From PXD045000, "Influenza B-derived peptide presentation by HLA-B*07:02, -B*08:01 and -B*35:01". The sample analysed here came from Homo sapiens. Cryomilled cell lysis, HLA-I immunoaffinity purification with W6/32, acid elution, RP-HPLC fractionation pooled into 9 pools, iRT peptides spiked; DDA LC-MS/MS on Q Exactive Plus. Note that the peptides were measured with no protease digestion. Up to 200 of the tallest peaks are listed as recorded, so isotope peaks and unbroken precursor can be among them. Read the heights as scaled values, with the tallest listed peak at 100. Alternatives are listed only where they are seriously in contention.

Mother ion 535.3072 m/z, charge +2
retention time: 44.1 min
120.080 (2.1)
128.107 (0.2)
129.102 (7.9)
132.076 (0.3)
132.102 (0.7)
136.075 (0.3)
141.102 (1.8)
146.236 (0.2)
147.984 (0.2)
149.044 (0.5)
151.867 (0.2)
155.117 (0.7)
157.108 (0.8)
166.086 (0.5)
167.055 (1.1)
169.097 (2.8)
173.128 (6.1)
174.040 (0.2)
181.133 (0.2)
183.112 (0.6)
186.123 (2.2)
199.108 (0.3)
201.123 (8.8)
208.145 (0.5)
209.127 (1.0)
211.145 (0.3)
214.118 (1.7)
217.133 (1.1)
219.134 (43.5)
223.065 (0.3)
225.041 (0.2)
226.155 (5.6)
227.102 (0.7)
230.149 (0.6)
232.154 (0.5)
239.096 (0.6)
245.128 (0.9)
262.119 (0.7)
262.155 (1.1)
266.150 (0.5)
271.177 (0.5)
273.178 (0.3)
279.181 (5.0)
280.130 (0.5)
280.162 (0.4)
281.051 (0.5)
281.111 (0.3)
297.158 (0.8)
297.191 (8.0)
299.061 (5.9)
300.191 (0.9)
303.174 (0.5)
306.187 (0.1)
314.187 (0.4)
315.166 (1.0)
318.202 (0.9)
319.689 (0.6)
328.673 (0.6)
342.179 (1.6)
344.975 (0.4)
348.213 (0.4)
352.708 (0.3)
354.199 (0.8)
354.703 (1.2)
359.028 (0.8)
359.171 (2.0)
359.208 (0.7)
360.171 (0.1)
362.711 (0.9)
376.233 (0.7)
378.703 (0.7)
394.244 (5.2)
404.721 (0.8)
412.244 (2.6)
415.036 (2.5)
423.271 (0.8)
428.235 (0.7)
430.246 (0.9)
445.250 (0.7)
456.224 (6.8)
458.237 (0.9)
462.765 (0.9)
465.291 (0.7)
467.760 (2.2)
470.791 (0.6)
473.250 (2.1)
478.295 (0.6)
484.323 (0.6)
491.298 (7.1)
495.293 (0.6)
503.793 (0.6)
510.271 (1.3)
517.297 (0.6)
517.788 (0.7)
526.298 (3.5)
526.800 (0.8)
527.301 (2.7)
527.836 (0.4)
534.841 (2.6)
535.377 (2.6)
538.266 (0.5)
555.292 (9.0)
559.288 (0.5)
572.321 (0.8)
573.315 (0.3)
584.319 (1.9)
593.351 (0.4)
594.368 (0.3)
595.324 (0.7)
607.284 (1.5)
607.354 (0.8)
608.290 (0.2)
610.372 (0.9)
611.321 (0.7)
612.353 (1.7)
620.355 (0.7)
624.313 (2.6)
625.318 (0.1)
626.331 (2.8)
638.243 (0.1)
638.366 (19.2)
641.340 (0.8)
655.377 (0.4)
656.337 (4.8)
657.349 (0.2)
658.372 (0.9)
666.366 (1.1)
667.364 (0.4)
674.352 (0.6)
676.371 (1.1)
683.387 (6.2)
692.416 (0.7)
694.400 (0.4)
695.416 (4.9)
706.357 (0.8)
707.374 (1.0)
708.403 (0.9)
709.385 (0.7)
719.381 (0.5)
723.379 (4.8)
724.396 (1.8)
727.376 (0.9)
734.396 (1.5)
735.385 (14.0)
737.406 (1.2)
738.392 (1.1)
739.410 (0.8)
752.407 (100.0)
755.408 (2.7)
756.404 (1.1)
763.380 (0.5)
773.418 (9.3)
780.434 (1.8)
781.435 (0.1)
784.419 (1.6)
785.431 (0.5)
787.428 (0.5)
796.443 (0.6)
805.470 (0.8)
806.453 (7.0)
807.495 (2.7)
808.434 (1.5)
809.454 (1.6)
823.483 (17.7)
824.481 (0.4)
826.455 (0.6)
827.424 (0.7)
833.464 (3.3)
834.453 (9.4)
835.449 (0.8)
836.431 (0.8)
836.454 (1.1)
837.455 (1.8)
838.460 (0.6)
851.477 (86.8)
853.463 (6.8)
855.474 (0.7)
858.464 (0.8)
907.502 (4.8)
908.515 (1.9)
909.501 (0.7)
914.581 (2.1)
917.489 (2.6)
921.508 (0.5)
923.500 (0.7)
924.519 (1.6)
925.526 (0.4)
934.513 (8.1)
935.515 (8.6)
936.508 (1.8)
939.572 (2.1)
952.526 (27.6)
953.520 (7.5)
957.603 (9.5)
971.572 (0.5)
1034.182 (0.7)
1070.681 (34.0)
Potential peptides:
1. KPAPPFNVTV, 0.99
Elemental formula: C51H80N12O13 | Mass error: +2.9 ppm | Protein match: Interleukin-21 receptor (IL21R, Q9HBE5) | Taxon: Homo sapiens | Precursor neutral mass: 1068.600 Da | Residues the ladder does not order: K1-P2
Interpreted peaks: 219.13 y2, 318.20 y3, 676.37 y6, 773.42 y7, 226.16 b2, 297.19 b3, 394.24 b4, 491.30 b5, 638.37 b6, 319.69 b6²⁺, 752.41 b7, 851.48 b8, 952.53 b9, 201.12 y2-H2O, 300.19 y3-H2O, 755.41 y7-H2O, 827.42 y8-NH3, 923.50 y9-H2O, 208.15 b2-H2O, 209.13 b2-NH3, 279.18 b3-H2O, 280.16 b3-NH3, 376.23 b4-H2O, 620.36 b6-H2O, 734.40 b7-H2O, 735.39 b7-NH3, 833.46 b8-H2O, 834.45 b8-NH3, 934.51 b9-H2O, 467.76 b9-H2O²⁺, 610.37 a6, 823.48 a8, 526.30 prec-H2O²⁺, 141.10 int. PA-CO, 169.10 int. PA, 186.12 int. NV-CO, 214.12 int. NV, 217.13 int. PF-CO, 245.13 int. PF, 262.12 int. FN, 266.15 int. PAP, 297.16 int. NVT-H2O, 315.17 int. NVT, 342.18 int. PPF, 359.17 int. PFN, 456.22 int. PPFN, 458.24 int. PFNV, 510.27 int. PAPPF, 555.29 int. PPFNV, 559.29 int. PFNVT, 624.31 int. PAPPFN, 656.34 int. PPFNVT, 120.08 immonium F, 360.17 int. PFN isotope, 526.80 prec-H2O²⁺ isotope, 625.32 int. PAPPFN isotope, 824.48 a8 isotope, 835.45 b8-NH3 isotope, 935.52 b9-H2O isotope